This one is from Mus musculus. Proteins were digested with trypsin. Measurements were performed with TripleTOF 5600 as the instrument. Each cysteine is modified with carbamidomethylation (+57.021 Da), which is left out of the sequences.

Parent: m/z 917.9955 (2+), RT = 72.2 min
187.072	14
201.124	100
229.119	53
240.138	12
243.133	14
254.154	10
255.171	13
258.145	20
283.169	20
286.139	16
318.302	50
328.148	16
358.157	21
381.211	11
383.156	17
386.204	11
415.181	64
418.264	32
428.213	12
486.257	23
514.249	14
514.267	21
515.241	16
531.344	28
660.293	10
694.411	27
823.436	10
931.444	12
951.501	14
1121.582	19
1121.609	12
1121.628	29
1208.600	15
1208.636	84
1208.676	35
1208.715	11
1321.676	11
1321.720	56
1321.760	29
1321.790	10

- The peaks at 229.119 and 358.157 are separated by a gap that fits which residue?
  A difference of 129.038 is observed; it matches glutamate (E), residue mass 129.043.

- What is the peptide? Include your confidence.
  DLEGVISGLQEYLGTIK (0.99)

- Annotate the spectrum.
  {"201.124": "a2", "1208.636": "y11", "415.181": "b4", "1321.720": "y12", "229.119": "b2", "418.264": "y4", "1121.628": "y10", "531.344": "y5", "694.411": "y6", "486.257": "a5", "358.157": "b3", "258.145": "internal ISG", "286.139": "internal EGV", "243.133": "internal LE", "187.072": "internal EG", "514.249": "b5", "951.501": "y8", "428.213": "internal GLQE", "386.204": "internal SGLQ"}

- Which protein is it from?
  Centriolin (Cntrl, A2AL36), residues 614 to 630.